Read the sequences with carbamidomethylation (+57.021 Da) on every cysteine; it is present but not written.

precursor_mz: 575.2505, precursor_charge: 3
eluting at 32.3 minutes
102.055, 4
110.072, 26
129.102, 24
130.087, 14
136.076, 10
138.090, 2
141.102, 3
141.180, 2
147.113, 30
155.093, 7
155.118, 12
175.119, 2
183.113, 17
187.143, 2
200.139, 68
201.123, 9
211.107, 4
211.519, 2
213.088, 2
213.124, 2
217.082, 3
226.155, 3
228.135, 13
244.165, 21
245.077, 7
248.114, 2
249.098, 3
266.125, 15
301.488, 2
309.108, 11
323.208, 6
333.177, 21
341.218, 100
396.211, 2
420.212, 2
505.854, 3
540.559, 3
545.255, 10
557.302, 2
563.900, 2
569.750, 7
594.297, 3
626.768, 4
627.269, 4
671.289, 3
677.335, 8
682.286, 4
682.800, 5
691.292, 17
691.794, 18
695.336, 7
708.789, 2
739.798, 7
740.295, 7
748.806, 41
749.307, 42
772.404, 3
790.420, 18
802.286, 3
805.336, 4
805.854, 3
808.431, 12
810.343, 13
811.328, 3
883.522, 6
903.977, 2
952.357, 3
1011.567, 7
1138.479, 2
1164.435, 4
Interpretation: NLDENYCRNPDGEK
Confidence: 99%
Formula: C69H106N22O28S | Theoretical neutral mass: 1722.7268 Da | Share of listed intensity explained: 50% | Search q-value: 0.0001 | Species: Macaca mulatta | Order not shown by the fragments: C7-N9, P10-D11, G12-E13
Interpreted peaks:
147.11  y1
333.18  y3
545.26  y5
1138.48  y9
569.75  y9^2
626.77  y10^2
691.29  y11^2
748.81  y12^2
805.34  y13^2
228.14  b2
749.31  b6
129.10  y1-18
130.09  y1-17
682.29  y11-18^2
739.80  y12-18^2
740.30  y12-17^2
211.11  b2-17
200.14  a2
213.09  int(PD)
217.08  int(DE-28)
245.08  int(DE)
102.06  imm(E)
136.08  imm(Y)
627.27  y10^2+i
691.79  y11^2+i
Likely co-fragmented peptide: HQQTVTIPPK [z=2] - y2 244.17, b2 266.13, y3 341.22, b5 594.30, b7 808.43, y8 883.52

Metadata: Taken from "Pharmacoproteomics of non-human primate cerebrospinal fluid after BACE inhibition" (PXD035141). Source species: Macaca mulatta. Conditions of this sample: material: cerebrospinal fluid. Proteins were cut into peptides with trypsin. Recorded with HCD fragmentation (instrument: Q Exactive).